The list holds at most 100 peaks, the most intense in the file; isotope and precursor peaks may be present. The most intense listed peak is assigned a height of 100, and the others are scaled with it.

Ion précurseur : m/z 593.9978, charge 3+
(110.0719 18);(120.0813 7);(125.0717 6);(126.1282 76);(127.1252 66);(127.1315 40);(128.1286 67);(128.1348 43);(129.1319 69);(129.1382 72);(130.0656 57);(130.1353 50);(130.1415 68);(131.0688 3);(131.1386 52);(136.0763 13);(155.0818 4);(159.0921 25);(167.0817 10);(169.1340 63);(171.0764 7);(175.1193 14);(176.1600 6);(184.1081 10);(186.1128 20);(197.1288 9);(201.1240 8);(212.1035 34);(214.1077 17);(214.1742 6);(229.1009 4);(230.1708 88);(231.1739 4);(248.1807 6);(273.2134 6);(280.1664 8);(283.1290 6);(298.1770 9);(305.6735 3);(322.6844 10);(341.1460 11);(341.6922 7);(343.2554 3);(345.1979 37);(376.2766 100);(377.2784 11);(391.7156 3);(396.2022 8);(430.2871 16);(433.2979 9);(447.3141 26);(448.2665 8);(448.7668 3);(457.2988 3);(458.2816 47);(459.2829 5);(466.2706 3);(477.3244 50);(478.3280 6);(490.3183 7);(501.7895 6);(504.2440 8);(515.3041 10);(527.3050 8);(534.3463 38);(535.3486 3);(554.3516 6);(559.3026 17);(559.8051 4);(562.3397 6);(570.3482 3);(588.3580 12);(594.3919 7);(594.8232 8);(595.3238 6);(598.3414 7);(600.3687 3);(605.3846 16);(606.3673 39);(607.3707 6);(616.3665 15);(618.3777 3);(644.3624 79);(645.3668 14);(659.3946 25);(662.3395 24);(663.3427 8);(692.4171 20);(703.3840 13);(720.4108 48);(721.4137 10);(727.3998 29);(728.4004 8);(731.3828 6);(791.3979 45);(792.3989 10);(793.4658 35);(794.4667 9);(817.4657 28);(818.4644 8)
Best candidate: [TMT6plex]-DIWM[Oxidation]PVTSASAK[TMT6plex] - 0.99
Modifications: a TMT 6/10/11-plex tag on the N-terminus, oxidation on M4 and a TMT 6/10/11-plex tag on K12
Elemental formula: C74[13C]8H132N16[15N]2O23S
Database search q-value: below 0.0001
Organism: Mus musculus
Fragment assignments:
126.1282,reporter
127.1252,reporter
127.1315,reporter
128.1286,reporter
128.1348,reporter
129.1319,reporter
129.1382,reporter
130.1353,reporter
130.1415,reporter
131.1386,reporter
159.0921,immonium W
230.1708,tag ion
231.1739,tag ion 13C
280.1664,internal PVT-H2O
298.1770,internal PVT
345.1979,b1
376.2766,y1
377.2784,y1 13C
430.2871,a2
447.3141,y2
458.2816,b2
459.2829,b2 13C
534.3463,y3
535.3486,y3 13C
588.3580,y4-NH3
605.3846,y4
616.3665,a3
644.3624,b3
645.3668,b3 13C
692.4171,y5
727.3998,b4-CH4SO
728.4004,b4-CH4SO 13C
791.3979,b4
792.3989,b4 13C
793.4658,y6
794.4667,y6 13C

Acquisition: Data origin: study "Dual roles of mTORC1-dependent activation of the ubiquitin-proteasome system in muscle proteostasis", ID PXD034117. The origin of the sample is Mus musculus. Conditions of this sample: material: skeletal muscle. Proteins were proteolysed with trypsin. Acquired on Q Exactive HF.